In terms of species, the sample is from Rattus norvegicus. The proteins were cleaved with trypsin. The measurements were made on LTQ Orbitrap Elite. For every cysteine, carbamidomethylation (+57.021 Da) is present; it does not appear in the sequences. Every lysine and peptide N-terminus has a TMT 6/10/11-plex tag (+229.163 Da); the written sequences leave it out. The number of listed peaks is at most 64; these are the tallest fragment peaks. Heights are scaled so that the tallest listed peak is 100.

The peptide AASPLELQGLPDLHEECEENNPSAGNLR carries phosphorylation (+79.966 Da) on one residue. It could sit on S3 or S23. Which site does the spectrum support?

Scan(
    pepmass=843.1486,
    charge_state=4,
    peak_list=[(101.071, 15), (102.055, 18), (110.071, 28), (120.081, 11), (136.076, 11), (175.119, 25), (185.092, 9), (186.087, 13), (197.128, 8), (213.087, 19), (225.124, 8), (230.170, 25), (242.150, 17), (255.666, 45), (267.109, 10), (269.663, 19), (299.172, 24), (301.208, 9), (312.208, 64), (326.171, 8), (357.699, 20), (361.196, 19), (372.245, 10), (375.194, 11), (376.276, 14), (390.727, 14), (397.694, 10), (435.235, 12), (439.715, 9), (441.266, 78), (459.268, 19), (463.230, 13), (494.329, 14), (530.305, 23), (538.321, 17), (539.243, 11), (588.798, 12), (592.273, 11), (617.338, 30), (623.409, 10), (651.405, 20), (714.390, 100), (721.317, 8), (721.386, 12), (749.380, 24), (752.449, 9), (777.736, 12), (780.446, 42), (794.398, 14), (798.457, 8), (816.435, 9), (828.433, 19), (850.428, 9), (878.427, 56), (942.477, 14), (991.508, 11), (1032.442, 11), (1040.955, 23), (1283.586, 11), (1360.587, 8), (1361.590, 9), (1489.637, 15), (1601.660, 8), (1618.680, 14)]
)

The site of modification is S3; the peptide is AAS(ph)PLELQGLPDLHEECEENNPSAGNLR. y6 at 617.338, y7 at 714.390 and b6 at 878.427 can be matched with the modification on S3, but not with it on S23.

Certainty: high, 99%
Ions assigned: 175.119 -> y1 | 459.268 -> y4 | 530.305 -> y5 | 617.338 -> y6 | 714.390 -> y7 | 357.699 -> y7(2+) | 828.433 -> y8 | 942.477 -> y9 | 1360.587 -> y12 | 1489.637 -> y13 | 1618.680 -> y14 | 1040.955 -> y18(2+) | 301.208 -> b1 | 372.245 -> b2 | 539.243 -> b3 | 749.380 -> b5 | 878.427 -> b6 | 991.508 -> b7 | 463.230 -> y9-NH3(2+) | 592.273 -> y11-NH3(2+) | 1601.660 -> y14-NH3 | 1032.442 -> y18-NH3(2+) | 441.266 -> b3-H3PO4 | 538.321 -> b4-H3PO4 | 651.405 -> b5-H3PO4 | 780.446 -> b6-H3PO4 | 721.386 -> a5 | 850.428 -> a6 | 185.092 -> internal-PS | 186.087 -> internal-QG | 213.087 -> internal-PD | 242.150 -> internal-LQ | 267.109 -> internal-HE | 299.172 -> internal-LQG | 326.171 -> internal-LPD | 721.317 -> internal-PDLHEE | 101.071 -> Imm-Q | 102.055 -> Imm-E | 110.071 -> Imm-H | 230.170 -> intact tag | 1361.590 -> y12 iso1